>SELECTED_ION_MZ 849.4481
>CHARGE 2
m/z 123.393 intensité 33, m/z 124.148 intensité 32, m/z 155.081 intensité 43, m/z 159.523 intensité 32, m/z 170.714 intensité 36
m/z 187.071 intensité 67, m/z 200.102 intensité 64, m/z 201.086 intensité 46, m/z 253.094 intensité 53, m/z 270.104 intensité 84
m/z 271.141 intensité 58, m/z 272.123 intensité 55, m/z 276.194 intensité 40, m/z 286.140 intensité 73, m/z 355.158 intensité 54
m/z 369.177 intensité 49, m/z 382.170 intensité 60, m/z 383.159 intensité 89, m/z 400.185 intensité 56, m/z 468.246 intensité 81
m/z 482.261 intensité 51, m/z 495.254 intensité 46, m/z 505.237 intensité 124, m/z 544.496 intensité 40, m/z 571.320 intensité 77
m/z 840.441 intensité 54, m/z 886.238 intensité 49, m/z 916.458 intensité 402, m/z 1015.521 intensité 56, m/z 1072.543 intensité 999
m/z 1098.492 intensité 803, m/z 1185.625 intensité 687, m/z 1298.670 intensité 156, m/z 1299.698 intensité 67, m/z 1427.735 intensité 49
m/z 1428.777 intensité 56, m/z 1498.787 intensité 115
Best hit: QAAEILGVSYGTLYGR
Match confidence: strong, 90%
Also possible: none
Formula: C76H120N20O24
Theoretical neutral mass: 1696.8784 Da
Precursor mass error: +1.9 ppm
Precursor neutral mass: 1696.882 Da
Residues whose order the peaks leave open: Q1-A2, S9-R16
Annotated peaks:
b2 200.10
int. AE 201.09
b3 271.14
int. AAE 272.12
b4-H2O 382.17
b4-NH3 383.16
b4 400.19
b5-H2O 495.25
p-H2O(2+) 840.44
y8 916.46
y9 1015.52
y10 1072.54
y11 1185.63
y13 1427.74
y14 1498.79

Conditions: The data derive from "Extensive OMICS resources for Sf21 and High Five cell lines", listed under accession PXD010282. Species listed for the study: Spodoptera frugiperda and Trichoplusia ni. Sample details: strain: High Five; material: cells; extract: tryptic peptides, high pH reversed-phase prefractionated; method: MaxQuant Andromeda peak list, HCD FTMS. Proteins were digested with trypsin. These are deconvoluted peaks, so an ion of higher charge, the precursor included, can appear at its 1+ m/z.